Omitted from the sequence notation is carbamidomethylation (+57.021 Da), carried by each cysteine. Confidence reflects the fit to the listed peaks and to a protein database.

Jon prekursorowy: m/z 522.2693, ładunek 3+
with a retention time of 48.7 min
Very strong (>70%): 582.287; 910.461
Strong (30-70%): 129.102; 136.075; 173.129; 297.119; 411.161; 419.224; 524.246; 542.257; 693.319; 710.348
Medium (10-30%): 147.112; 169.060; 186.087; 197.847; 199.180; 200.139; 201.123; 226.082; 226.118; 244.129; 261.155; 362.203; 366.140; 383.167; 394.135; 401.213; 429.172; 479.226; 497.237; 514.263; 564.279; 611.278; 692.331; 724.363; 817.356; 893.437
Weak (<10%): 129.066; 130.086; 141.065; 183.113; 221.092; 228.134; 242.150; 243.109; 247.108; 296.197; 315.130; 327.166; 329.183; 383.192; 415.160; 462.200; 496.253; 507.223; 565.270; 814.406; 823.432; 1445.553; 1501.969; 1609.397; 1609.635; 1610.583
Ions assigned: y1 (147.11), y2 (261.16), y3 (362.20), y4 (419.22), y5 (582.29), y6 (710.35), y7 (823.43), y8 (910.46), b3 (315.13), b4 (429.17), b5 (542.26), y1-H2O (129.10), y1-NH3 (130.09), y2-NH3 (244.13), y4-H2O (401.21), y5-H2O (564.28), y6-H2O (692.33), y6-NH3 (693.32), y8-NH3 (893.44), b2-H2O (169.06), b3-H2O (297.12), b4-H2O (411.16), b5-H2O (524.25), b7-H2O (724.36), a5 (514.26), internal IS-CO (173.13), internal IS-H2O (183.11), internal GQ (186.09), internal NI-CO (200.14), internal IS (201.12), internal YG (221.09), internal NI (228.13), internal LQ (242.15), internal QN (243.11), internal SLQ (329.18), imm(Y) (136.08)
Ranked matches:
  EGQNIISLQYGTNK [0.99]
Precursor mass error: -2.1 ppm
Cleavages seen: 11 of 13
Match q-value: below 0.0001
Protein: Calponin (A0A3Q0KL35)
Measured neutral mass: 1563.786 Da

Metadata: Taxonomy: Schistosoma mansoni. Sample conditions: material: esophageal fragment of adult worm; time: adult, 45 days after mouse infection. Proteolysis: trypsin. Measurements were performed with Q Exactive HF as the instrument.